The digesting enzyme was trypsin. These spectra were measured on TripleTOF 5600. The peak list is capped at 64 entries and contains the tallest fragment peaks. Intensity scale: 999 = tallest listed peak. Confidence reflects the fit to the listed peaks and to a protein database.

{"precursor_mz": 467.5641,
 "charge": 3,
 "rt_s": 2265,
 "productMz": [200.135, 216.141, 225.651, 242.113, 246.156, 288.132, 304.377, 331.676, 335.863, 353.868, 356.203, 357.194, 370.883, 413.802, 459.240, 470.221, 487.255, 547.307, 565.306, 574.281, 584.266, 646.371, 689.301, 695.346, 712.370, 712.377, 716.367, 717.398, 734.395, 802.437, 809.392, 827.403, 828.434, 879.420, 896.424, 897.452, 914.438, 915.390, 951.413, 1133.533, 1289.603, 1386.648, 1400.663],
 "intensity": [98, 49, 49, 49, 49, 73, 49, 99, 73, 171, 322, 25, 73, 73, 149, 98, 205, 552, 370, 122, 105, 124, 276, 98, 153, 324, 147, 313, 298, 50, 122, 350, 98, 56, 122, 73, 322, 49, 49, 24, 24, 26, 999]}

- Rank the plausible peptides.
  RAQMSDFDRFK - confident

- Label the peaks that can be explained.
  356.20 is b3, 470.22 is b4-NH3, 547.31 is y4-H2O, 565.31 is y4, 574.28 is b5, 689.30 is b6, 695.35 is y5-NH3, 712.38 is y5, 809.39 is y6-H2O, 827.40 is y6, 896.42 is y7-H2O, 914.44 is y7, 1400.66 is prec

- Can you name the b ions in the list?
  b3, b5 and b6.